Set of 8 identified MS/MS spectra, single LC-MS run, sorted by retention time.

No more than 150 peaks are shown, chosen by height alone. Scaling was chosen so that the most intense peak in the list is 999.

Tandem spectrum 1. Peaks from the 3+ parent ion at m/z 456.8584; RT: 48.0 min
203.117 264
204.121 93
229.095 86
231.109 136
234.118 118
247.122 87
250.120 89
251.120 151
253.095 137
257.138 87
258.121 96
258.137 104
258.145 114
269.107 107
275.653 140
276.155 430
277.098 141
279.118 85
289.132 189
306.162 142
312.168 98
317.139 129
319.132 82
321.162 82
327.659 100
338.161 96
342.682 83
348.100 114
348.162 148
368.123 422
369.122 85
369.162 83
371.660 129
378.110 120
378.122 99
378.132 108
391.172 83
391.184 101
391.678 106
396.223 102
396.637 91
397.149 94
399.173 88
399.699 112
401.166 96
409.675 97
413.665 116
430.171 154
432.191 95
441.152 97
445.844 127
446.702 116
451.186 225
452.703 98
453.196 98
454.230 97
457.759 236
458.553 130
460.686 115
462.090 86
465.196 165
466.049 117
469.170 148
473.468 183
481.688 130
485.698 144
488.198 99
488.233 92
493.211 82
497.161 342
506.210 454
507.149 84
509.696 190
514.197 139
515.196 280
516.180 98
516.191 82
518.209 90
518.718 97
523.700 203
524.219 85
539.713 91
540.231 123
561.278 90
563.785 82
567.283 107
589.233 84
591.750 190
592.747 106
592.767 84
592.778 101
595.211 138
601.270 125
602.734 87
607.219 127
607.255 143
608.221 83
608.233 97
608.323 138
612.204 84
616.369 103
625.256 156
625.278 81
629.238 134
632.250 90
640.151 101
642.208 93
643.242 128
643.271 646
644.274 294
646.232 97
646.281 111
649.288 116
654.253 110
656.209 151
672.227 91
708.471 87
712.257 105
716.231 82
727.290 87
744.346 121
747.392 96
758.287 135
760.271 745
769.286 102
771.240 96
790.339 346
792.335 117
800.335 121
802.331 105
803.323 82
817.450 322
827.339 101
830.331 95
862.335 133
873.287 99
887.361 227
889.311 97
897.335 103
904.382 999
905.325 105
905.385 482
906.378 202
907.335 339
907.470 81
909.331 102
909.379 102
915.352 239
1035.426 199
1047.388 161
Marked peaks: 276.16 is y2 +EK, 391.18 is y3 +D, 506.21 is y4 +D, 643.27 is y5 +H, 790.34 is y6 +F, 904.38 is y7 +N, 1035.43 is y8 +M, 591.75 is y9^2+ +F, 465.20 is b3 +WFM, 432.19 is b6^2+ +NFH, 258.15 is y2-18, 488.20 is y4-18, 625.26 is y5-18, 887.36 is y7-17, 602.73 is b9-18^2+, 306.16 is a2, 451.19 is precursor-17^3+, 368.12 is internal-HDD, 497.16 is internal-HDDE, 540.23 is internal-FMNF, 369.12 is internal-HDD isotope, 644.27 is y5 isotope, 905.39 is y7 isotope
Peptide matches:
#1 WFMNFHDDEK (near certain, 99%)
Molecular formula: C63H81N15O18S | Error: -5.2 ppm

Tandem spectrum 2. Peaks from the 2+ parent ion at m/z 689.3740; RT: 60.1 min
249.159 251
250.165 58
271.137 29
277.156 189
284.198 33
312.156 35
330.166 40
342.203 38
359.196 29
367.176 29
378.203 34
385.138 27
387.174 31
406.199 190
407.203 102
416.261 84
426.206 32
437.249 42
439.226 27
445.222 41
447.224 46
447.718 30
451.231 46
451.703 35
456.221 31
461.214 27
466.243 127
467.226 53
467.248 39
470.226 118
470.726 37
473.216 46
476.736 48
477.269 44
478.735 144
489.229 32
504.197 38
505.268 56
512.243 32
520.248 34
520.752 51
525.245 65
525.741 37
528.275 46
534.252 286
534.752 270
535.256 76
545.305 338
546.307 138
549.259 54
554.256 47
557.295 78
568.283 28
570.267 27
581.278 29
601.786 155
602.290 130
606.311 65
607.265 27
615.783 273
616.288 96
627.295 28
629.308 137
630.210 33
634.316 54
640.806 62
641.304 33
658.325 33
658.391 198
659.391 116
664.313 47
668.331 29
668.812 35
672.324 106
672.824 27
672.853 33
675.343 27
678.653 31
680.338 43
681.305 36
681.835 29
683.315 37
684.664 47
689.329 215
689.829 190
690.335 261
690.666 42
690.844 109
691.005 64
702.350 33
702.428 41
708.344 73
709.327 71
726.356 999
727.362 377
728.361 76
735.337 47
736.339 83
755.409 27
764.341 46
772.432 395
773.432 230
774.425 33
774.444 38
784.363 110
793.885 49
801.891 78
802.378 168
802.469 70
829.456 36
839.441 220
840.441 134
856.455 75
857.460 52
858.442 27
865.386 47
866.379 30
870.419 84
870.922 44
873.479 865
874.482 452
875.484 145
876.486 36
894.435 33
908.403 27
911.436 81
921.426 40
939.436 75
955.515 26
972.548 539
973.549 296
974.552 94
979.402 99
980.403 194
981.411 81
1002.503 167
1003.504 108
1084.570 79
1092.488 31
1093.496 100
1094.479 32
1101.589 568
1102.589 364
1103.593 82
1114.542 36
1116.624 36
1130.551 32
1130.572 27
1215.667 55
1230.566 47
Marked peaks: 416.26 is y3 +QLR, 545.31 is y4 +E, 658.39 is y5 +L, 772.43 is y6 +N, 873.48 is y7 +T, 437.25 is y7^2+, 972.55 is y8 +V, 1101.59 is y9 +E, 277.16 is b2 +YL, 406.20 is b3 +E, 505.27 is b4 +V, 606.31 is b5 +T, 528.28 is y4-17, 755.41 is y6-17, 856.46 is y7-17, 955.52 is y8-17, 1084.57 is y9-17, 702.35 is b6-18, 249.16 is a2, 378.20 is a3, 477.27 is a4, 312.16 is internal-EVT-18, 330.17 is internal-EVT, 342.20 is internal-LEV, 250.17 is a2 isotope, 407.20 is b3 isotope, 546.31 is y4 isotope, 659.39 is y5 isotope, 773.43 is y6 isotope, 857.46 is y7-17 isotope, 874.48 is y7 isotope, 875.48 is y7 2nd isotope, 876.49 is y7 3rd isotope, 973.55 is y8 isotope, 974.55 is y8 2nd isotope, 1102.59 is y9 isotope, 1103.59 is y9 2nd isotope
Peptide matches:
#1 YLEVTNLEQLR (near certain, 99%)
Molecular formula: C61H100N16O20 | Error: +2.5 ppm

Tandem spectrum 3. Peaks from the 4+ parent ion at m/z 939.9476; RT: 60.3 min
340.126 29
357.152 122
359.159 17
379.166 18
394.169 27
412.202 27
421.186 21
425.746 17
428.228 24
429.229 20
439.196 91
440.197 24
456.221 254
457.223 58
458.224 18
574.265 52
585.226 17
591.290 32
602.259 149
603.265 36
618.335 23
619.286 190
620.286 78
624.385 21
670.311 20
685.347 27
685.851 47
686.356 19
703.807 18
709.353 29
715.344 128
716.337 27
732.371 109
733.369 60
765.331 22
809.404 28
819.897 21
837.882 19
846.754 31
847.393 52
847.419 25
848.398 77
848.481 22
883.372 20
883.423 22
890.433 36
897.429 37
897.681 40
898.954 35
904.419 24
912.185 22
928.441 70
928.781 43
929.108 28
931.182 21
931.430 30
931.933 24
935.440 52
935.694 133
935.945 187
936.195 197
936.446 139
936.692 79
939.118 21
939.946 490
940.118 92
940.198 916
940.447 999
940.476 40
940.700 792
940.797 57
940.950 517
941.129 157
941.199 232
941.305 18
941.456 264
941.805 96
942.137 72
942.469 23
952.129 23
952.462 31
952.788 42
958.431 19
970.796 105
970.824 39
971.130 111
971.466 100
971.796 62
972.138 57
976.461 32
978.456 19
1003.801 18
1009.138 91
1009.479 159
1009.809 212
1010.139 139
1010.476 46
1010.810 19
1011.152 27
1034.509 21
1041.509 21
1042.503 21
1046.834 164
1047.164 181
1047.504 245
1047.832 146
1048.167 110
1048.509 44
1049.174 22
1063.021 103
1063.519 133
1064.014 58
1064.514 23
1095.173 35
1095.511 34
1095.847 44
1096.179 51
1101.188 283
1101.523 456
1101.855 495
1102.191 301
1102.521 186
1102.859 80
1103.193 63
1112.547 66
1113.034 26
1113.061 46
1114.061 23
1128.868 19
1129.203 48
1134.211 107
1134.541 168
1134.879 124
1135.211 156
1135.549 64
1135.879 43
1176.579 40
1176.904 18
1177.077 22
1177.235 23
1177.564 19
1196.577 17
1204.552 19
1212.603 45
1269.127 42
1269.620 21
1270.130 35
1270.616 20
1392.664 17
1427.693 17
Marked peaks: 624.39 is y5, 848.48 is y7 +SH, 685.35 is y12^2+, 819.90 is y15^2+ +PGD, 1034.51 is y18^2+ +LC[+57.0215]R, 1063.02 is y19^2+ +G, 1112.55 is y20^2+ +V, 1176.58 is y21^2+ +Q, 1269.13 is y23^2+ +NA, 970.80 is y27^3+, 1009.14 is y28^3+ +D, 1046.83 is y29^3+ +L, 1101.19 is y30^3+ +Y, 1134.21 is y31^3+ +V, 357.15 is b4, 456.22 is b5 +V, 619.29 is b6 +Y, 732.37 is b7 +L, 847.39 is b8 +D, 904.42 is b9 +G, 340.13 is b4-17, 439.20 is b5-17, 602.26 is b6-17, 715.34 is b7-17, 958.43 is b10-17, 428.23 is a5, 591.29 is a6, 935.44 is precursor-18^4+, 935.69 is precursor-17^4+, 939.95 is precursor^4+, 359.16 is internal-GSDV, 440.20 is b5-17 isotope, 457.22 is b5 isotope, 458.22 is b5 2nd isotope, 603.27 is b6-17 isotope, 620.29 is b6 isotope, 733.37 is b7 isotope, 935.95 is precursor-17^4+ isotope, 936.20 is precursor-17^4+ 2nd isotope, 936.45 is precursor-17^4+ 3rd isotope, 940.20 is precursor^4+ isotope, 940.45 is precursor^4+ 2nd isotope, 940.70 is precursor^4+ 3rd isotope, 971.13 is y27^3+ isotope, 971.47 is y27^3+ 2nd isotope, 971.80 is y27^3+ 3rd isotope, 1009.48 is y28^3+ isotope, 1009.81 is y28^3+ 2nd isotope, 1010.14 is y28^3+ 3rd isotope, 1047.16 is y29^3+ isotope, 1047.50 is y29^3+ 2nd isotope, 1047.83 is y29^3+ 3rd isotope, 1063.52 is y19^2+ isotope, 1064.01 is y19^2+ 2nd isotope, 1064.51 is y19^2+ 3rd isotope, 1101.52 is y30^3+ isotope, 1101.86 is y30^3+ 2nd isotope, 1102.19 is y30^3+ 3rd isotope, 1134.54 is y31^3+ isotope, 1134.88 is y31^3+ 2nd isotope, 1135.21 is y31^3+ 3rd isotope, 1177.08 is y21^2+ isotope, 1269.62 is y23^2+ isotope, 1270.13 is y23^2+ 2nd isotope
Peptide matches:
#1 NGGQVYLDGANMNAQVGLC[+57.0215]RPGDYGSDVSHLNLHK (near certain, 99%)
Molecular formula: C158H246N50O53S2 | Error: +2.1 ppm

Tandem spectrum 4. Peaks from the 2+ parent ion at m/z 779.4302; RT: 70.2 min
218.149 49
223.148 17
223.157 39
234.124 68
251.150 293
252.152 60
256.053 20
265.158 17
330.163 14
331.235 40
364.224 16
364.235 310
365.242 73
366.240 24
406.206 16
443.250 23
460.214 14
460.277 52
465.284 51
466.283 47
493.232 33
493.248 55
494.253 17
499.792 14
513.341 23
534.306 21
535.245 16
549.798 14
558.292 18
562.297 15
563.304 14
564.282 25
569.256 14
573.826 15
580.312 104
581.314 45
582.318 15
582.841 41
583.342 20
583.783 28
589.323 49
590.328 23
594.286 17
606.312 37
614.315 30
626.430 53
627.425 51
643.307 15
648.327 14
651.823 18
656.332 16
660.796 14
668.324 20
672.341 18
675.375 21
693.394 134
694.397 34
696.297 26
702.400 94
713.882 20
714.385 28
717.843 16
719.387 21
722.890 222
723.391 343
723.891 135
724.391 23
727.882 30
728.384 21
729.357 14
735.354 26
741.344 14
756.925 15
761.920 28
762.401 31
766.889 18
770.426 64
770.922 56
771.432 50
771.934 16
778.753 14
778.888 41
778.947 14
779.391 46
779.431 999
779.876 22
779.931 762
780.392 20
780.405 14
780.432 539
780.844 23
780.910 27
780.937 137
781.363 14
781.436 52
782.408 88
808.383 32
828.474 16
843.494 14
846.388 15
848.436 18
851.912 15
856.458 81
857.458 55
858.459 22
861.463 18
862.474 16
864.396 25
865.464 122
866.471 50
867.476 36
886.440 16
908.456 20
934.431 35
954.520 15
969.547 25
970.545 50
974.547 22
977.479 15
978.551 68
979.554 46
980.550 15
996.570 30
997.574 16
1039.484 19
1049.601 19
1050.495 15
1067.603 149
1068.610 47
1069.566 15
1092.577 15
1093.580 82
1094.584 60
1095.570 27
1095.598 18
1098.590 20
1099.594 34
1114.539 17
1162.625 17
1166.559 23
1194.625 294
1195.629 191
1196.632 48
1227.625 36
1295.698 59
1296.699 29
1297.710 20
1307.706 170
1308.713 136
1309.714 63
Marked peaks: 218.15 is y2 +AK, 331.24 is y3 +L, 460.28 is y4 +E, 589.32 is y5 +E, 702.40 is y6 +L, 865.46 is y7 +Y, 978.55 is y8 +I, 1093.58 is y9 +D, 1194.63 is y10 +T, 1307.71 is y11 +I, 722.89 is y12^2+ +H, 251.15 is b2 +LH, 364.24 is b3 +I, 465.28 is b4 +T, 580.31 is b5 +D, 693.39 is b6 +I, 856.46 is b7 +Y, 969.55 is b8 +L, 1098.59 is b9 +E, 549.80 is b9^2+, 1227.63 is b10 +E, 614.32 is b10^2+, 443.25 is y4-17, 848.44 is y7-17, 713.88 is y12-18^2+, 714.39 is y12-17^2+, 562.30 is b5-18, 675.38 is b6-18, 223.16 is a2, 770.43 is precursor-18^2+, 779.43 is precursor^2+, 493.23 is internal-TDIY, 535.25 is internal-YLEE, 252.15 is b2 isotope, 365.24 is b3 isotope, 581.31 is b5 isotope, 582.32 is b5 2nd isotope, 590.33 is y5 isotope, 694.40 is b6 isotope, 723.39 is y12^2+ isotope, 723.89 is y12^2+ 2nd isotope, 724.39 is y12^2+ 3rd isotope, 770.92 is precursor-18^2+ isotope, 779.93 is precursor^2+ isotope, 780.43 is precursor^2+ 2nd isotope, 780.94 is precursor^2+ 3rd isotope, 857.46 is b7 isotope, 858.46 is b7 2nd isotope, 866.47 is y7 isotope, 867.48 is y7 2nd isotope, 979.55 is y8 isotope, 980.55 is y8 2nd isotope, 1094.58 is y9 isotope, 1195.63 is y10 isotope, 1196.63 is y10 2nd isotope, 1308.71 is y11 isotope, 1309.71 is y11 2nd isotope
Peptide matches:
#1 LHITDIYLEELAK (near certain, 99%)
Molecular formula: C72H116N16O22 | Error: +0.5 ppm

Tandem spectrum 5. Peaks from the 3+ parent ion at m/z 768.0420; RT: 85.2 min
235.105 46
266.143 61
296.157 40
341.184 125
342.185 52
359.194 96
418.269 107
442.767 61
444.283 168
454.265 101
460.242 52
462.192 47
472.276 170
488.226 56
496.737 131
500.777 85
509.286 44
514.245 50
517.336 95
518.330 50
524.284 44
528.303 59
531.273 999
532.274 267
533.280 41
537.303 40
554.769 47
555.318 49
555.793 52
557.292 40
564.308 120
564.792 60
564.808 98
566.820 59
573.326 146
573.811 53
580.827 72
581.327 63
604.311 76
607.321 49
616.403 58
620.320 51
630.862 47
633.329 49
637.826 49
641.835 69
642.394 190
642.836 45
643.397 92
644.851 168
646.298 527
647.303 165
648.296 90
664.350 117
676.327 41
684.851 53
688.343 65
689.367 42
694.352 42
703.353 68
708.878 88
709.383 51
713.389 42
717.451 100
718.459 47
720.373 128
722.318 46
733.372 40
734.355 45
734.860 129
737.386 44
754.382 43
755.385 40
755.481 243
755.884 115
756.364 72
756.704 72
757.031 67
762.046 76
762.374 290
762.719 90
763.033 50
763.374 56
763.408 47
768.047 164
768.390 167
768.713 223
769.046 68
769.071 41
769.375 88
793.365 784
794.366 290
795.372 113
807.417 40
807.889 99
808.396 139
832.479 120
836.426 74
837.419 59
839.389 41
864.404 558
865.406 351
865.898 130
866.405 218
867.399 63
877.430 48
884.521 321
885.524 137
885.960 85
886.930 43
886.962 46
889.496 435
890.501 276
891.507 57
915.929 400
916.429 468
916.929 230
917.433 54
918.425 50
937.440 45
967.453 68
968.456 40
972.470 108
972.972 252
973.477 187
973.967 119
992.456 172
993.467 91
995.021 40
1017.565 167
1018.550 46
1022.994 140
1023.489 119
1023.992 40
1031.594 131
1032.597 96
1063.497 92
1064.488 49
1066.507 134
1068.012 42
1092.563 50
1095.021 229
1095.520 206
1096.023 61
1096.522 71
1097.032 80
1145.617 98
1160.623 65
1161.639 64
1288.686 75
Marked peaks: 531.27 is y4, 266.14 is y4^2+, 646.30 is y5 +D, 793.37 is y6 +F, 864.40 is y7 +A, 992.46 is y8 +Q, 496.74 is y8^2+, 1063.50 is y9 +A, 734.36 is y12^2+ +KEF, 807.89 is y13^2+ +F, 915.93 is y15^2+ +SE, 972.47 is y16^2+ +L, 1022.99 is y17^2+ +T, 1066.51 is y18^2+ +S, 1095.02 is y19^2+ +G, 359.19 is b4, 472.28 is b5 +L, 688.34 is b7 +SE, 1092.56 is b10 +FKE, 620.32 is b11^2+ +F, 514.25 is y4-17, 488.23 is y8-17^2+, 341.18 is b4-18, 454.27 is b5-18, 877.43 is b16-18^2+, 444.28 is a5, 762.05 is precursor-18^3+, 762.37 is precursor-17^3+, 768.05 is precursor^3+, 342.19 is b4-18 isotope, 532.27 is y4 isotope, 533.28 is y4 2nd isotope, 647.30 is y5 isotope, 794.37 is y6 isotope, 795.37 is y6 2nd isotope, 808.40 is y13^2+ isotope, 865.41 is y7 isotope, 866.41 is y7 2nd isotope, 916.43 is y15^2+ isotope, 916.93 is y15^2+ 2nd isotope, 917.43 is y15^2+ 3rd isotope, 993.47 is y8 isotope, 1023.49 is y17^2+ isotope, 1023.99 is y17^2+ 2nd isotope, 1095.52 is y19^2+ isotope, 1096.02 is y19^2+ 2nd isotope, 1096.52 is y19^2+ 3rd isotope
Peptide matches:
#1 LGSTLSEFKEFAQAFDPQMR (near certain, 99%)
Molecular formula: C103H156N26O32S | Error: -2.5 ppm

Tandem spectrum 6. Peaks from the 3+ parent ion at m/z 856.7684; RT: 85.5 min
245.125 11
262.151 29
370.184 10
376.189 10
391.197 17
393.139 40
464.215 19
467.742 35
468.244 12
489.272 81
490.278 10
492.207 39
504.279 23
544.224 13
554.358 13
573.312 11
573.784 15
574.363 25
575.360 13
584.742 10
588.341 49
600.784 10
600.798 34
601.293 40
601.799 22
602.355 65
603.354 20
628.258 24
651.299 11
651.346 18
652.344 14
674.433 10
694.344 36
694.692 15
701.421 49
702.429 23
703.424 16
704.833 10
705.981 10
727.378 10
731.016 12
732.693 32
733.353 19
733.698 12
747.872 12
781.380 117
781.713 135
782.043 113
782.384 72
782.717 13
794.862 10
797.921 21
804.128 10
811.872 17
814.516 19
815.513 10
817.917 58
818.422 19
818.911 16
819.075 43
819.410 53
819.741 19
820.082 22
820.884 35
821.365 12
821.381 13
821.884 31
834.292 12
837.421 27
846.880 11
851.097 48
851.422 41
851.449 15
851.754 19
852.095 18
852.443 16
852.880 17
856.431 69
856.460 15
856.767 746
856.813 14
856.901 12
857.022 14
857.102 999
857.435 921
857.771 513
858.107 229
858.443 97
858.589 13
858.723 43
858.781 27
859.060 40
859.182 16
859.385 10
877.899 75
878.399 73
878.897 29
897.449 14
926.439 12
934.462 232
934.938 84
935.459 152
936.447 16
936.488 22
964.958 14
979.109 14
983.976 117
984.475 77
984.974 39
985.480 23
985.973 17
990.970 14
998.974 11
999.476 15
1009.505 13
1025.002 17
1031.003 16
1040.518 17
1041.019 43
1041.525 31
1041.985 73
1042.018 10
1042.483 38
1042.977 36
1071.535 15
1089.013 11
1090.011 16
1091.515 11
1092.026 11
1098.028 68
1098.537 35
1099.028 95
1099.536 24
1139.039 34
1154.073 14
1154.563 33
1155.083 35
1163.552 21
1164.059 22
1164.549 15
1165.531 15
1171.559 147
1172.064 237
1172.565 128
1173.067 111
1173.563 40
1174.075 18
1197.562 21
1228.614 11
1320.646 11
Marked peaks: 262.15 is y2 +SR, 391.20 is y3 +E, 504.28 is y4 +I, 651.35 is y5 +F, 837.42 is y6 +W, 467.74 is y7^2+ +P, 1071.54 is y8 +H, 600.80 is y9^2+ +E, 820.88 is y13^2+, 877.90 is y14^2+ +N, 983.98 is y16^2+ +VL, 1040.52 is y17^2+ +L, 1098.03 is y18^2+ +D, 1171.56 is y19^2+ +F, 781.38 is y19^3+, 819.08 is y20^3+ +I, 489.27 is b4, 602.36 is b5 +L, 701.42 is b6 +V, 814.52 is b7 +L, 817.92 is b14^2+, 1154.07 is b19^2+, 245.13 is y2-17, 811.87 is y13-18^2+, 1089.01 is y18-18^2+, 574.36 is a5, 851.10 is precursor-17^3+, 856.77 is precursor^3+, 376.19 is internal-IFD, 468.24 is y7^2+ isotope, 490.28 is b4 isotope, 603.35 is b5 isotope, 652.34 is y5 isotope, 702.43 is b6 isotope, 781.71 is y19^3+ isotope, 782.04 is y19^3+ 2nd isotope, 782.38 is y19^3+ 3rd isotope, 815.51 is b7 isotope, 818.42 is b14^2+ isotope, 819.41 is y20^3+ isotope, 819.74 is y20^3+ 2nd isotope, 820.08 is y20^3+ 3rd isotope, 821.38 is y13^2+ isotope, 878.40 is y14^2+ isotope, 878.90 is y14^2+ 2nd isotope, 984.48 is y16^2+ isotope, 984.97 is y16^2+ 2nd isotope, 985.48 is y16^2+ 3rd isotope, 1098.54 is y18^2+ isotope, 1172.06 is y19^2+ isotope, 1172.57 is y19^2+ 2nd isotope, 1173.07 is y19^2+ 3rd isotope
Peptide matches:
#1 IIFDLVLNHTSDEHPWFIESR (near certain, 99%)
Molecular formula: C119H174N30O34 | Error: +1.0 ppm

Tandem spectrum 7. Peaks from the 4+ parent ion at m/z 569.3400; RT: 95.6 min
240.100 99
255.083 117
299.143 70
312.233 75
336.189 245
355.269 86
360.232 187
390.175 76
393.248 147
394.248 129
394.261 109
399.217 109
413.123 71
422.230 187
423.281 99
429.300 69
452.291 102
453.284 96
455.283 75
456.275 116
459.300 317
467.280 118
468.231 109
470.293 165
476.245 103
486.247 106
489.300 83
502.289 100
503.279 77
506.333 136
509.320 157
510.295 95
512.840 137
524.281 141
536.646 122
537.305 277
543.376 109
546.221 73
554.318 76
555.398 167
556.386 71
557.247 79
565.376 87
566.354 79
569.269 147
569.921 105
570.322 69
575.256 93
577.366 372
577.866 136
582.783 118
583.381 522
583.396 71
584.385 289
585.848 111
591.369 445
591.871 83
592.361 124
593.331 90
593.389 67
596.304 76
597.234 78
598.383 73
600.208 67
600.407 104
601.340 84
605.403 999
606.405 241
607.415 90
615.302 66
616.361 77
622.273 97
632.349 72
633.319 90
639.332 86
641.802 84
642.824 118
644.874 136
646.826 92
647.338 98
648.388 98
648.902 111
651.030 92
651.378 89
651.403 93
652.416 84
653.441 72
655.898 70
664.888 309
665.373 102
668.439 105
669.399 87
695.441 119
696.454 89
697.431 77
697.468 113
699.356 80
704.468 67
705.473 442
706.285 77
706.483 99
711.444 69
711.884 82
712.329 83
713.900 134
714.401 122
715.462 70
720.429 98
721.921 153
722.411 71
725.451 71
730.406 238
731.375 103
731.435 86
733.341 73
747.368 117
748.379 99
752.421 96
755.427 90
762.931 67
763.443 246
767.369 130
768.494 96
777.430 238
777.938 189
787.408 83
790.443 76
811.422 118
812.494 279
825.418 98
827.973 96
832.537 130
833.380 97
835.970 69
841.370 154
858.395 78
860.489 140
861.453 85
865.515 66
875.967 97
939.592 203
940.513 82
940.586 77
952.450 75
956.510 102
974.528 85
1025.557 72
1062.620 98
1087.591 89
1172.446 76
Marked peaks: 393.25 is y3 +FVK, 506.33 is y4 +I, 605.40 is y5 +V, 704.47 is y6 +V, 832.54 is y7 +Q, 355.27 is b3 +KLI, 470.29 is b4 +D, 583.38 is b5 +L, 696.45 is b6 +L, 939.59 is b8 +DK, 591.37 is b10^2+ +LE, 664.89 is b11^2+ +F, 721.92 is b12^2+ +N, 489.30 is y4-17, 452.29 is b4-18, 565.38 is b5-18, 566.35 is b5-17, 655.90 is b11-18^2+, 777.43 is b13-17^2+, 390.18 is internal-FNQ, 455.28 is internal-LIDL, 584.39 is b5 isotope, 591.87 is b10^2+ isotope, 606.41 is y5 isotope, 777.94 is b13-17^2+ isotope
Peptide matches:
#1 KLIDLLDKLEFNQVVIFVK (near certain, 99%)
Molecular formula: C109H180N24O28 | Error: -4.0 ppm

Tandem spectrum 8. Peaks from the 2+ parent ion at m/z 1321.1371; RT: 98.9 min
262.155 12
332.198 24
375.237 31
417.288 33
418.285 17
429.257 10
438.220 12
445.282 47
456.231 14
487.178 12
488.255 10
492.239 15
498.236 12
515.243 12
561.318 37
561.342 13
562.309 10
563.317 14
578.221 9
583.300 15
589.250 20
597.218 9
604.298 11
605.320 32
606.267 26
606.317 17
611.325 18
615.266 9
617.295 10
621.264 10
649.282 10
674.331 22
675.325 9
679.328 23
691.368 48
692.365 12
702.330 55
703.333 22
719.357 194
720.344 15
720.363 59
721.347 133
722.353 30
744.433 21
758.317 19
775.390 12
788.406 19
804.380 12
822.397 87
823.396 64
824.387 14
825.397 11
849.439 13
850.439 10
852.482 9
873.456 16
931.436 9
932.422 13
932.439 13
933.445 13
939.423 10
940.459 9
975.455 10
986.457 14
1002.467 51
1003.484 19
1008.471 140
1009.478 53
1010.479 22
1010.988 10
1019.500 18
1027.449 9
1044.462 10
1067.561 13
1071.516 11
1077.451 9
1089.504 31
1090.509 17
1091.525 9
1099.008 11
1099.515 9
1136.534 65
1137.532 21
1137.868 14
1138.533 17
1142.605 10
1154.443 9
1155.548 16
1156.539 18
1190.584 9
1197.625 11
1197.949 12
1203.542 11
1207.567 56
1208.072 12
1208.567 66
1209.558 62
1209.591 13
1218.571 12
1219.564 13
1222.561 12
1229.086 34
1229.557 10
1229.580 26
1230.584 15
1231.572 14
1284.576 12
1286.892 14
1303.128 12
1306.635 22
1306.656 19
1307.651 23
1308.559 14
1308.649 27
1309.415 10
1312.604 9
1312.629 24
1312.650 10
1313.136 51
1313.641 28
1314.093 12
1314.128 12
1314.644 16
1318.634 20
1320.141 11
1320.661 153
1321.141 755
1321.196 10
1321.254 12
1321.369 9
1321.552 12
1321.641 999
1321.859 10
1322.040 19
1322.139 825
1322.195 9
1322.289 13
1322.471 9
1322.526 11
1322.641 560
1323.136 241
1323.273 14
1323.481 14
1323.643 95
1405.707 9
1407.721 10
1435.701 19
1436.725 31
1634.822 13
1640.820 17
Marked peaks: 262.16 is y2 +SR, 375.24 is y3 +L, 561.32 is y4 +W, 721.35 is y5 +C[+57.0215], 822.40 is y6 +T, 1008.47 is y7 +W, 1136.53 is y8 +Q, 1207.57 is y9 +A, 1306.64 is y10 +V, 1405.71 is y11 +V, 1099.01 is y18^2+, 1155.55 is y19^2+ +L, 1229.09 is y20^2+ +F, 332.20 is b3 +IAF, 445.28 is b4 +L, 605.32 is b5 +C[+57.0215], 719.36 is b6 +N, 931.44 is b8 +PD, 1002.47 is b9 +A, 1089.50 is b10 +S, 804.38 is y6-18, 702.33 is b6-17, 1218.57 is b11-18, 1219.56 is b11-17, 1318.63 is b12-17, 417.29 is a4, 1312.63 is precursor-17^2+, 1321.14 is precursor^2+, 617.30 is internal-PDASFV, 703.33 is b6-17 isotope, 720.36 is b6 isotope, 722.35 is y5 isotope, 823.40 is y6 isotope, 1009.48 is y7 isotope, 1010.48 is y7 2nd isotope, 1090.51 is b10 isotope, 1099.52 is y18^2+ isotope, 1137.53 is y8 isotope, 1138.53 is y8 2nd isotope, 1208.57 is y9 isotope, 1229.58 is y20^2+ isotope, 1313.14 is precursor-17^2+ isotope, 1313.64 is precursor-17^2+ 2nd isotope
Peptide matches:
#1 IAFLC[+57.0215]NPDASFVVAQWTC[+57.0215]WLSR (near certain, 99%)
Molecular formula: C121H177N31O32S2 | Error: -0.8 ppm

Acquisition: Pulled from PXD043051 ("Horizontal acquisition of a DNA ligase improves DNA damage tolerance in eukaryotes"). Species sampled: Adineta vaga. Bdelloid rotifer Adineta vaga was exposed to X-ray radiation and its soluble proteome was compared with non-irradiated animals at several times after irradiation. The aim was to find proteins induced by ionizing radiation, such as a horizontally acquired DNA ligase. Enzyme: trypsin. The measurements were made on timsTOF Pro.